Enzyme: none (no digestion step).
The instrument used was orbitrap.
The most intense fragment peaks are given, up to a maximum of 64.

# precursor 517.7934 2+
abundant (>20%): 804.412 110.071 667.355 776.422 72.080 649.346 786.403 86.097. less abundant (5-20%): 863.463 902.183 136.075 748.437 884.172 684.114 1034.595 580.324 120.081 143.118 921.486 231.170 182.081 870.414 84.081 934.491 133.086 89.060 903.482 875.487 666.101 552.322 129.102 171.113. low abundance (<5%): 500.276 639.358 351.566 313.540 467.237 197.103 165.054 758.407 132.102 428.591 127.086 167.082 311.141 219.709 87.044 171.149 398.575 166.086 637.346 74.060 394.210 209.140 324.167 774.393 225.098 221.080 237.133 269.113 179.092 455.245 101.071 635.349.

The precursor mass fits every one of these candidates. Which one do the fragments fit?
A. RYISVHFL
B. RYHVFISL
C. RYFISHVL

(C)

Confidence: highly likely
Annotated peaks:
  804.412 b6
  110.071 imm(H)
  667.355 b5
  776.422 a6
  72.080 imm(V)
  649.346 b5-H2O
  786.403 b6-H2O
  86.097 imm(L/I)
  136.075 imm(Y)
  580.324 b4
  120.081 imm(F)
  231.170 y2
  903.482 b7
  875.487 a7
  639.358 a5
  467.237 b3
  197.103 internal SH-CO
  132.102 y1
  311.141 internal YF
  209.140 internal HV-CO
  324.167 internal SHV
  225.098 internal SH
  237.133 internal HV